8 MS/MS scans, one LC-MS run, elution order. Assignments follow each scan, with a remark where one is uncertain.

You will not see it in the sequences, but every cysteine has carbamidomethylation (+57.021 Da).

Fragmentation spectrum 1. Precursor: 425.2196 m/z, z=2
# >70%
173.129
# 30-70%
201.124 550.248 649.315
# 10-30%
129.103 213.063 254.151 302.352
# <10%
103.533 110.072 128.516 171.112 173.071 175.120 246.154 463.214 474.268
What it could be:
  SLVSNS(+27.99)SK - 0.20
  SLVSNSS(+27.99)K - 0.20
The doubt is over which residue is modified.
Peak annotations, assuming the first: 129.103 = y1-H2O; 173.129 = a2; 201.124 = b2; 463.214 = y4; 550.248 = y5; 649.315 = y6

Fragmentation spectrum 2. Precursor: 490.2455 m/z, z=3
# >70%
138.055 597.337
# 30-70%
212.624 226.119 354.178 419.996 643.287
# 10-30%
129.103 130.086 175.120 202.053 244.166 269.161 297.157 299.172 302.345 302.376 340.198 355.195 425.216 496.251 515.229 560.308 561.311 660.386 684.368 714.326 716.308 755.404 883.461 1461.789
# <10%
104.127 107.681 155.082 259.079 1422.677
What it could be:
  AM(+15.99)PGAAAGAASPQQPK - 0.85
Peak annotations: 129.103 = y1-H2O; 130.086 = y1-NH3; 155.082 = b2-CH4SO; 226.119 = internal-PGA; 244.166 = y2; 297.157 = internal-PGAA; 299.172 = y5++; 354.178 = internal-PQQ; 355.195 = y3-NH3; 425.216 = internal-PGAAAG; 515.229 = b6; 597.337 = y5; 643.287 = b8; 684.368 = y6; 714.326 = b9; 755.404 = y7; 883.461 = y9

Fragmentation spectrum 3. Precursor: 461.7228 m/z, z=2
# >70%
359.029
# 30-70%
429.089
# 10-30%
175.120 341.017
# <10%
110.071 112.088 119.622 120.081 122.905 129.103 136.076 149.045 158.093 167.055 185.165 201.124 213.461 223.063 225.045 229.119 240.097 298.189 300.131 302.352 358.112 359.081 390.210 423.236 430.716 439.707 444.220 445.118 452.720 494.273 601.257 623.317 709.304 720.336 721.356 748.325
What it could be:
  (+27.99)-DREATFR - 0.75
Peak annotations: 112.088 = imm(R-NH3); 120.081 = imm(F); 158.093 = y1-NH3; 175.120 = y1; 300.131 = b2; 390.210 = y6++; 423.236 = y3; 452.720 = parent-H2O++; 494.273 = y4; 601.257 = b5; 623.317 = y5; 720.336 = a6; 748.325 = b6

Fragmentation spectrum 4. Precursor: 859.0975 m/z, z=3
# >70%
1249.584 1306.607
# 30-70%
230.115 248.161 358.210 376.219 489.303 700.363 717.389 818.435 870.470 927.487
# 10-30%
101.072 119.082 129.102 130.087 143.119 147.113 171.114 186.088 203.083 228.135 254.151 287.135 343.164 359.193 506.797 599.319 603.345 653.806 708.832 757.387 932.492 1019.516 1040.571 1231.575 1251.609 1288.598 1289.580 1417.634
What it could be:
  VVSGGSTQCLSTEVNELPKDLNLD - 0.20
  ASLPIIDDSLSYDLVNKQDEDPK - 0.05
More than one peptide fits the precursor and some of the fragments.
Peak annotations, assuming the first: 101.072 = imm(Q); 343.164 = y3-H2O; 359.193 = y6++; 700.363 = y6-NH3; 717.389 = y6; 1288.598 = b13-H2O; 1289.580 = b13-NH3; 1306.607 = b13

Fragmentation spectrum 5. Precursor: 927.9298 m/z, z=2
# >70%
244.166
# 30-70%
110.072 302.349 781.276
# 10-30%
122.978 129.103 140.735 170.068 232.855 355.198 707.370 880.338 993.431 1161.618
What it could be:
  (+27.99)-SDPNHDSVIFLNDEPK - 0.30
  S(+27.99)DPNHDSVIFLNDEPK - 0.05
The doubt is over which residue is modified.
Peak annotations, assuming the first: 110.072 = imm(H); 129.103 = y1-H2O; 244.166 = y2; 355.198 = y3-H2O; 781.276 = b7; 880.338 = b8; 993.431 = b9; 1161.618 = y10

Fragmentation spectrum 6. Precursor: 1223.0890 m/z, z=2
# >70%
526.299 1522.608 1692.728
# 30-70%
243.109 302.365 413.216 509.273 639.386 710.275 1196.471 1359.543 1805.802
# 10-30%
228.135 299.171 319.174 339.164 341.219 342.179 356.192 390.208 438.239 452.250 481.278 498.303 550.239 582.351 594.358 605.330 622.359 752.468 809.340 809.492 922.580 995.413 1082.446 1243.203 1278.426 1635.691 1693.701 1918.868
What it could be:
  AVQNIILGIYYNSGEVCCAGSR isolated at M+1 - 0.99
Peak annotations: 228.135 = internal-VQ; 243.109 = internal-QN; 299.171 = b3; 319.174 = y3; 341.219 = internal-NII; 342.179 = internal-VQN; 356.192 = internal-QNI; 390.208 = y4; 413.216 = b4; 498.303 = a5; 509.273 = b5-NH3; 526.299 = b5; 550.239 = y5; 622.359 = b6-NH3; 639.386 = b6; 710.275 = y6; 752.468 = b7; 809.340 = y7; 809.492 = b8; 922.580 = b9; 995.413 = y9; 1082.446 = y10; 1196.471 = y11; 1359.543 = y12; 1522.608 = y13; 1635.691 = y14; 1692.728 = y15; 1805.802 = y16; 1918.868 = y17

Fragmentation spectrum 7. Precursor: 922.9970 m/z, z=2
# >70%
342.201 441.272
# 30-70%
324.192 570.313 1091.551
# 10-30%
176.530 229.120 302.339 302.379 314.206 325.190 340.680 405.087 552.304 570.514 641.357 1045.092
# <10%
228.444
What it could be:
  (+27.99)-VTLVEALPNILNMFDK - 0.40
Peak annotations: 229.120 = b2; 314.206 = a3; 324.192 = b3-H2O; 325.190 = internal-LPN; 342.201 = b3; 441.272 = b4; 552.304 = b5-H2O; 570.313 = b5; 641.357 = b6; 1091.551 = y9

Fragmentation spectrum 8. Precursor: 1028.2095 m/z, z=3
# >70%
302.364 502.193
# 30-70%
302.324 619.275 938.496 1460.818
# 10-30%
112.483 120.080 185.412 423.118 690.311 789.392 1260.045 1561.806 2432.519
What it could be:
  (+27.99)-GEFTGVAVASFLQSVTPQLALGLETLYSR - 0.40
Peak annotations: 120.080 = imm(F); 502.193 = b5-H2O; 619.275 = b6; 690.311 = b7; 789.392 = b8; 938.496 = y8; 1460.818 = y13

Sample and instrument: Taxon: Saccharomyces cerevisiae. Conditions of this sample: material: isolated mitochondria; extract: digitonin-solubilised protein complexes, blue native gel slice; fraction: gel slice 113. Proteins were subjected to digestion with trypsin. Source instrument: Orbitrap Exploris 480.